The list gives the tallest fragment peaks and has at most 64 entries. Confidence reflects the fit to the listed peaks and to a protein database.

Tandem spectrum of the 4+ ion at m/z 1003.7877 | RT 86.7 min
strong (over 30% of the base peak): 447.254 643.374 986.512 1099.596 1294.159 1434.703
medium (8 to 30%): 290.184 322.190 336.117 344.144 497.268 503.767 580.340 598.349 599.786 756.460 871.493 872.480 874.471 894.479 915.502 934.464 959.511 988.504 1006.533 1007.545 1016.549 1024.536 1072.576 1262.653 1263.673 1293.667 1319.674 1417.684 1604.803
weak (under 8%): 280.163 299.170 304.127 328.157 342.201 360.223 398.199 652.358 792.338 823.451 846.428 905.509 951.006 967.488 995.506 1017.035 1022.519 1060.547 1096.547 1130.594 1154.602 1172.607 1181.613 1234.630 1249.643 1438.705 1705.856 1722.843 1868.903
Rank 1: EVLKQPQNSPLSVAQQVALIYTGIN(+0.98)GYLDDLPVSNVK [high, 98%]
Formula: C180H291N45O58
Calculated mass: 4011.1205 Da
Error: +0.3 ppm
Cleavages seen: 19 of 36
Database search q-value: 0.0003
Precursor neutral mass: 4011.122 Da
Peak assignments: 299.170 = internal VAQ | 322.190 = y6 2+ | 328.157 = internal AQQ | 336.117 = internal N(+0.98)GY | 342.201 = b3 | 344.144 = internal LDD | 360.223 = y3 | 398.199 = internal PVSN | 447.254 = y4 | 497.268 = internal PVSNV | 503.767 = b9-H2O 2+ | 580.340 = b5-H2O | 598.349 = b5 | 643.374 = y6 | 652.358 = b12-H2O 2+ | 756.460 = y7 | 823.451 = b7 | 871.493 = y8 | 874.471 = b16 2+ | 951.006 = b18-NH3 2+ | 959.511 = b18 2+ | 986.512 = y9 | 1006.533 = b9-H2O | 1007.545 = b19-NH3 2+ | 1024.536 = b9 | 1099.596 = y10 | 1262.653 = y11 | 1319.674 = y12 | 1417.684 = y13-NH3 | 1434.703 = y13 | 1604.803 = y15 | 1705.856 = y16 | 1868.903 = y17

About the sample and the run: The origin of the sample is Phaeodactylum tricornutum. Cells grown in Mf medium, then 3 days iron-deficient ± 1 µM Ga(III)-DFCH; sonication with digitonin, acetone precipitation, trypsin digestion, ZipTip desalting; nanoLC C18 50 cm, 2 h gradient, Q Exactive Plus, HCD Top20 DDA. Recorded for this sample: material: cells. For digestion, trypsin was used. Acquisition was done on Q Exactive Plus.